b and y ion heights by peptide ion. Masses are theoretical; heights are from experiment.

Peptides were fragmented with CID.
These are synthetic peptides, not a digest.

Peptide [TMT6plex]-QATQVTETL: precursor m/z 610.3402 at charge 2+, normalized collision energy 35
233.1496	41 = y2
358.2288	3 = b1
362.1922	9 = y3
429.2659	18 = b2
463.2399	32 = y4
530.3136	32 = b3
562.3083	18 = y5
658.3721	15 = b4
690.3668	6 = y6
757.4406	74 = b5
791.4146	3 = y7
858.4882	29 = b6
862.4517	3 = y8
987.5308	100 = b7

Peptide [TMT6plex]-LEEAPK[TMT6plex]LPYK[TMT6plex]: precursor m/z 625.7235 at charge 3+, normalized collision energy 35
343.2543	12 = b1
375.2416	1 = y4 2+
376.2757	19 = y1
472.2969	21 = b2
539.3391	7 = y2
553.8705	3 = y5 2+
563.8472	100 = b6 2+
601.3395	37 = b3
602.3969	77 = y6 2+
636.3918	82 = y3
637.9155	61 = y7 2+
668.9156	2 = b8 2+
672.3766	27 = b4
702.4368	33 = y8 2+
749.4759	18 = y4
750.4473	22 = b9 2+
766.9581	23 = y9 2+
769.4293	2 = b5
1126.6873	1 = b6
1203.7865	4 = y6
1239.7712	3 = b7

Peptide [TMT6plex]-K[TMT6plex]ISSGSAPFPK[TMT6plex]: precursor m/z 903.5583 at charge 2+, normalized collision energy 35
376.2757	8 = y1
473.3285	100 = y2
509.8185	3 = b6 2+
545.3370	7 = b7 2+
587.4281	29 = b1
593.8635	3 = b8 2+
620.3969	4 = y3
667.3976	7 = b9 2+
700.5121	14 = b2
715.9240	2 = b10 2+
717.4497	55 = y4
787.5442	6 = b3
788.4868	12 = y5
874.5762	6 = b4
875.5188	5 = y6
931.5977	5 = b5
932.5403	9 = y7
1018.6297	19 = b6
1019.5723	12 = y8
1089.6669	53 = b7
1106.6044	18 = y9
1186.7196	4 = b8
1219.6884	18 = y10
1333.7880	75 = b9
1430.8408	1 = b10

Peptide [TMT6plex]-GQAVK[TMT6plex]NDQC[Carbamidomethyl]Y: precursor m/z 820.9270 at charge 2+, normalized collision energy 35
287.1917	2 = b1
415.2502	5 = b2
471.8105	5 = b5 2+
486.2874	6 = b3
528.7527	4 = y6 2+
578.2869	4 = y7 2+
585.1973	12 = y4
586.3454	100 = b7 2+
650.3747	19 = b8 2+
699.2403	1 = y5
730.3900	21 = b9 2+
942.6136	4 = b5
1056.6566	9 = b6
1155.5665	4 = y7
1171.6836	8 = b7
1226.6036	4 = y8

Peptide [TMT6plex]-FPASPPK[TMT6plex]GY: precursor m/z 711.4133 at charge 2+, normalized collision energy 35
377.2386	47 = b1
395.7367	7 = y5 2+
439.2527	1 = y6 2+
474.2914	2 = b2
523.2976	4 = y8 2+
545.3285	8 = b3
592.3656	9 = b7 2+
596.3605	2 = y3
620.8763	14 = b8 2+
632.3605	22 = b4
693.4133	8 = y4
790.4661	43 = y5
877.4981	14 = y6
948.5352	4 = y7
1045.5880	100 = y8

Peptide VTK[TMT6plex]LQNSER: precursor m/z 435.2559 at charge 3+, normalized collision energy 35
175.1190	9 = y1
201.1234	12 = b2
279.6943	6 = b3 2+
304.1616	4 = y2
317.1512	5 = y5 2+
336.2363	10 = b4 2+
373.6932	16 = y6 2+
391.1936	40 = y3
400.2656	37 = b5 2+
457.2870	6 = b6 2+
500.8031	3 = b7 2+
505.2365	100 = y4
552.3221	68 = y7 2+
558.3813	52 = b3
565.3243	9 = b8 2+
602.8460	34 = y8 2+
633.2951	44 = y5
671.4653	6 = b4
746.3792	8 = y6